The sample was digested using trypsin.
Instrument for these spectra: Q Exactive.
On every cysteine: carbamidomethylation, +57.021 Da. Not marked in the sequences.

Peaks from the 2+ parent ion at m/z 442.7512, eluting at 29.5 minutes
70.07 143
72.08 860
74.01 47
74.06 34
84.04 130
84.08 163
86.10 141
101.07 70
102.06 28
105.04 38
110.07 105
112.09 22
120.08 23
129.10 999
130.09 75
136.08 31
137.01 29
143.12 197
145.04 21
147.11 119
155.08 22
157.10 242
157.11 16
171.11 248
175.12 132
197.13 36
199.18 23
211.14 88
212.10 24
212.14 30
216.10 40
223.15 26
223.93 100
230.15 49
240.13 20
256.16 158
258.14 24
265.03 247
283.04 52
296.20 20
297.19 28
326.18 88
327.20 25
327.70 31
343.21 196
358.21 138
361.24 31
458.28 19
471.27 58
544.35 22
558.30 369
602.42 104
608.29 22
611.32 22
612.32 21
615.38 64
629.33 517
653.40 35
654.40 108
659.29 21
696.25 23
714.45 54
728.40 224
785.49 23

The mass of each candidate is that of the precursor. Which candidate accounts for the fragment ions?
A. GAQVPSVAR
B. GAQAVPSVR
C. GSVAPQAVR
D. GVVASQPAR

The answer is D, GVVASQPAR.

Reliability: 0.99
What each peak is:
70.07  imm(P)
72.08  imm(V)
84.04  imm(Q-NH3)
101.07  imm(Q)
112.09  imm(R-NH3)
129.10  a2
143.12  internal VA-CO
157.10  b2
157.11  y1-H2O
171.11  internal VA
175.12  y1
216.10  internal SQ
240.13  internal VAS-H2O
256.16  b3
258.14  internal VAS
326.18  y3-NH3
327.20  b4
343.21  y3
471.27  y4
558.30  y5
611.32  y6-H2O
629.33  y6
728.40  y7